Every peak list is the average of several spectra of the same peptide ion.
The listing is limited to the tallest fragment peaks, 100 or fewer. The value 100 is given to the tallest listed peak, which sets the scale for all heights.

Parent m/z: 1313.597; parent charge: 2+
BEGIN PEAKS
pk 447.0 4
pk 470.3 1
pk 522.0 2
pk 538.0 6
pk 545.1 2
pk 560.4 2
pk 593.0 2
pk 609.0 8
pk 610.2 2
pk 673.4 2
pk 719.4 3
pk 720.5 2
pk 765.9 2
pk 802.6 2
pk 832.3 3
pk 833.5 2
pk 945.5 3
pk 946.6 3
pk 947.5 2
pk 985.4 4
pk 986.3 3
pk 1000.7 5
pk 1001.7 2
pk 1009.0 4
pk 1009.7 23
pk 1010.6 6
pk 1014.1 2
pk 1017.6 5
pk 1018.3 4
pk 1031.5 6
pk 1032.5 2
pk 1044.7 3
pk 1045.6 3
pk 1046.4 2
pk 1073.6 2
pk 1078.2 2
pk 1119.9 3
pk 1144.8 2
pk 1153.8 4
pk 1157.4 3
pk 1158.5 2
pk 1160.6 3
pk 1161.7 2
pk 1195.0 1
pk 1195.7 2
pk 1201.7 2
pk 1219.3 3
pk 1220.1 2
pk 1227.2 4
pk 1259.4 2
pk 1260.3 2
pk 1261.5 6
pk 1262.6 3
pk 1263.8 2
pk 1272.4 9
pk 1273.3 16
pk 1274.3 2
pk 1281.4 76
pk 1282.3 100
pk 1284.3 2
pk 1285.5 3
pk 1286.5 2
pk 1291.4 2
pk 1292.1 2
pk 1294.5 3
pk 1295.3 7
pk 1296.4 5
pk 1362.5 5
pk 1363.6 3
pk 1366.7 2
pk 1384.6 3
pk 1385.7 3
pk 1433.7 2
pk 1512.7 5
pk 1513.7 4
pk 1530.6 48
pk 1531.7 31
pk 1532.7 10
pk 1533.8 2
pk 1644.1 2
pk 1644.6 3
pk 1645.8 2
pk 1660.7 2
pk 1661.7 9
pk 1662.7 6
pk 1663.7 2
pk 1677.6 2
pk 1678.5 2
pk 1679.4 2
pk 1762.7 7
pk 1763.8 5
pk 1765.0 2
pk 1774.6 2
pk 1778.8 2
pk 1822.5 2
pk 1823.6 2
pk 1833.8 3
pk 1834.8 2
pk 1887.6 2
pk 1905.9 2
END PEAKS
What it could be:
* (ac)-M(ox)MC(cam)GAPSATMPATTETQEIADKVK, 65%
* (ac)-MM(ox)C(cam)GAPSATMPATTETQEIADKVK, 35%
Peak labels under the best match: 673.4 y6, 1031.5 y9, 1160.6 y10, 1261.5 y11, 1362.5 y12, 1530.6 y14, 1661.7 y15, 1762.7 y16, 1833.8 y17, 1009.7 y19 2+, 538.0 b4, 609.0 b5, 1512.7 y14-H2O, 1644.6 y15-NH3, 1032.5 y9 isotope, 1161.7 y10 isotope, 1262.6 y11 isotope, 1363.6 y12 isotope, 1531.7 y14 isotope, 1662.7 y15 isotope, 1763.8 y16 isotope, 1834.8 y17 isotope

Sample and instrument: Biological source: Rattus norvegicus. Peptides were fragmented with CID. The fragment scans are low resolution (about ±0.5 m/z).